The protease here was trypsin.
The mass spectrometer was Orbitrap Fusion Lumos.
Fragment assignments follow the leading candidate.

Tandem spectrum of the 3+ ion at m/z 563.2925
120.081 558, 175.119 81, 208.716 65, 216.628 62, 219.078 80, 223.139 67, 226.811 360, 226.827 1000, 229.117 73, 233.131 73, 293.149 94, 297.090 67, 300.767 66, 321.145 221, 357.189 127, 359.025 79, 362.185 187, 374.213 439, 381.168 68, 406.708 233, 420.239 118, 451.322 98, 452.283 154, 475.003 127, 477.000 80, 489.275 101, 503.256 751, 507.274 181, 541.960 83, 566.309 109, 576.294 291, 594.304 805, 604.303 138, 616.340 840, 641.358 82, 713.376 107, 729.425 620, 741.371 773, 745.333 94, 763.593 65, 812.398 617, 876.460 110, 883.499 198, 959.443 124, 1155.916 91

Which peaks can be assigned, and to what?
ion	m/z
y1	175.12
y3	374.21
y4	503.26
y5	616.34
y6	729.43
y7	876.46
b1	420.24
b2	507.27
b3	594.30
b4	741.37
b5	812.40
b6	959.44
y3-NH3	357.19
y8-CH4SO	883.50
b3-H2O	576.29
a3	566.31
a4	713.38
prec-CH4SO+++	541.96
internal AM(ox)	219.08
imm F	120.08

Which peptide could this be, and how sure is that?
(tmtpro)-DSSFAM(ox)LLEAQR
Estimated probability: 0.99
Lower-ranked matches: none

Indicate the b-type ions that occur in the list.
b1, b2, b3, b4, b5 and b6.

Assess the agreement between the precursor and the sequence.
Taking 563.2930 as the calculated m/z, the error equals -0.9 ppm.

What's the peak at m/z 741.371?
m/z: 741.371 | Ion: b4 | Description: the first 4 residues (DSSF), charge 1+

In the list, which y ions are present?
y1, y3, y4, y5, y6 and y7.